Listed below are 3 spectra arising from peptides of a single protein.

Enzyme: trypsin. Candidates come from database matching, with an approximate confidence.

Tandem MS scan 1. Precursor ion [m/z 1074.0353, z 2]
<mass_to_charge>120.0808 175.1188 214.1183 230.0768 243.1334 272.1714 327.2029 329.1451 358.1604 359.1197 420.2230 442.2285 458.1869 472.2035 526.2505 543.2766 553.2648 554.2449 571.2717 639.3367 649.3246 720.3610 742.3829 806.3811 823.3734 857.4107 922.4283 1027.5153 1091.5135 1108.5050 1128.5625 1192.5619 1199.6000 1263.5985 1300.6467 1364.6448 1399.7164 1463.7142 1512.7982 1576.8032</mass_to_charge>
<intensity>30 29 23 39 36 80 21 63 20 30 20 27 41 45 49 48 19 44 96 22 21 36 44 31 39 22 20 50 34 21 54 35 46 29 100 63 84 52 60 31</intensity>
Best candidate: LEDNVIVTATGIDNM[+15.9949]SSVPR (high)
Explained peaks:
* 175.12 = y1+
* 272.17 = y2+
* 806.38 = y7+
* 1091.51 = y10+
* 1192.56 = y11+
* 1263.60 = y12+
* 1364.64 = y13+
* 1463.71 = y14+
* 1576.80 = y15+
* 243.13 = b2+
* 358.16 = b3+
* 472.20 = b4+
* 571.27 = b5+
* 742.38 = y7-CH4SO+
* 857.41 = y8-CH4SO+
* 1027.52 = y10-CH4SO+
* 1128.56 = y11-CH4SO+
* 1199.60 = y12-CH4SO+
* 1300.65 = y13-CH4SO+
* 1399.72 = y14-CH4SO+
* 1512.80 = y15-CH4SO+
* 553.26 = b5-H2O+
* 554.24 = b5-NH3+
* 543.28 = a5+
* 327.20 = NVI internal
* 329.15 = DNV internal
* 359.12 = EDN internal
* 442.23 = DNVI internal
* 458.19 = EDNV internal

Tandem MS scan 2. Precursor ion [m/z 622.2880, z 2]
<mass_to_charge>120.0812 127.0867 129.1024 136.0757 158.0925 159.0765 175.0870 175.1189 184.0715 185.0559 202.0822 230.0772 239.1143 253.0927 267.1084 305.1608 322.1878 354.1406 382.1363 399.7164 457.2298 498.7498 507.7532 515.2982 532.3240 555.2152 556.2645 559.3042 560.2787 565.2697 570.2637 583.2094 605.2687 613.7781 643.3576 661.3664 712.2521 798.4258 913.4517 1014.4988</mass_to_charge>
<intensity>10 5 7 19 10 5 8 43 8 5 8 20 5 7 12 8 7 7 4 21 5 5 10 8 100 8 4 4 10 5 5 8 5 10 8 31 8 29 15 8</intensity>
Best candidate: NDTDHEPLFR (high)
Explained peaks:
* 175.12 = y1+
* 322.19 = y2+
* 532.32 = y4+
* 661.37 = y5+
* 798.43 = y6+
* 399.72 = y6++
* 913.45 = y7+
* 457.23 = y7++
* 1014.50 = y8+
* 507.75 = y8++
* 565.27 = y9++
* 230.08 = b2+
* 583.21 = b5+
* 712.25 = b6+
* 158.09 = y1-NH3+
* 305.16 = y2-NH3+
* 515.30 = y4-NH3+
* 643.36 = y5-H2O+
* 498.75 = y8-H2O++
* 556.26 = y9-H2O++
* 202.08 = a2+
* 555.22 = a5+
* 613.78 = parent-NH3++
* 239.11 = HE-CO internal
* 253.09 = DH internal
* 267.11 = HE internal
* 354.14 = TDH internal
* 382.14 = DHE internal
* 120.08 = immonium F

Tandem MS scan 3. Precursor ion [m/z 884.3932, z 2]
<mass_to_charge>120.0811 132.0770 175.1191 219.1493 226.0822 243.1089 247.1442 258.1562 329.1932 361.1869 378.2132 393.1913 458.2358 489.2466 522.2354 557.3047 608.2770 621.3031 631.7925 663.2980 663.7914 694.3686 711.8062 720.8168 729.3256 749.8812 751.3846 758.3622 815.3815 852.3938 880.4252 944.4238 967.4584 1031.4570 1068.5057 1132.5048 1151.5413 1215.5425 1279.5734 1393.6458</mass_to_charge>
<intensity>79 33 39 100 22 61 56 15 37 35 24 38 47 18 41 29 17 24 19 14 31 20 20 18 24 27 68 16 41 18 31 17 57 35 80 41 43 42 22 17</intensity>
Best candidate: FVNQM[+15.9949]TSEGHVEAM[+15.9949]R (high)
Explained peaks:
* 175.12 = y1+
* 393.19 = y3+
* 522.24 = y4+
* 621.30 = y5+
* 758.36 = y6+
* 815.38 = y7+
* 944.42 = y8+
* 1031.46 = y9+
* 1132.50 = y10+
* 247.14 = b2+
* 361.19 = b3+
* 489.25 = b4+
* 258.16 = y2-CH4SO+
* 329.19 = y3-CH4SO+
* 458.24 = y4-CH4SO+
* 557.30 = y5-CH4SO+
* 751.38 = y7-CH4SO+
* 880.43 = y8-CH4SO+
* 967.46 = y9-CH4SO+
* 1068.51 = y10-CH4SO+
* 1215.54 = y11-CH4SO+
* 219.15 = a2+
* 852.39 = parent-CH4SO++
* 243.11 = NQ internal
* 120.08 = immonium F

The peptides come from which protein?
Xaa-Pro dipeptidase (PTSG_03173, F2U4F7, Salpingoeca rosetta).

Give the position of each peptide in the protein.
NDTDHEPLFR (13-22), FVNQMTSEGHVEAMR (154-168), LEDNVIVTATGIDNMSSVPR (409-428).

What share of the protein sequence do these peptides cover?
10% of the protein: 45 of 465 residues.